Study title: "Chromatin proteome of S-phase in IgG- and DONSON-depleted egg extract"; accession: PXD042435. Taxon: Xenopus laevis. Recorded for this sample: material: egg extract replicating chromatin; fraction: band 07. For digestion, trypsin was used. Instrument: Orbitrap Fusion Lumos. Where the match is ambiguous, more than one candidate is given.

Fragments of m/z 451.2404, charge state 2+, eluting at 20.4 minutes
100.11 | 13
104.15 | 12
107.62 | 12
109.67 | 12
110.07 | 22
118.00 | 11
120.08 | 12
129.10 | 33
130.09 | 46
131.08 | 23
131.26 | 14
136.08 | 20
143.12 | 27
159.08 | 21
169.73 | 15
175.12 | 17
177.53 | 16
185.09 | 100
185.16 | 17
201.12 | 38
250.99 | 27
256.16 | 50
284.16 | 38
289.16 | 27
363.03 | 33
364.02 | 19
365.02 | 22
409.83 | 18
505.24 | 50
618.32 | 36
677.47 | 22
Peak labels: y1 +R = 175.12, y3 +GG = 289.16, y5 +SE = 505.24, y6 +L = 618.32, b2 +(ac)-AA = 185.09, b3 +V = 284.16, a3 = 256.16
Shortlist:
1. (ac)-AAVLSEGGR, probability 85%
2. something else, probability 15%
Molecular formula: C37H64N12O14
Theoretical neutral mass: 900.4665 Da
Error: -0.3 ppm
Bonds covered: 5 of 8
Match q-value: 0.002
Order not fixed by the main ion series: A1-A2, S5-E6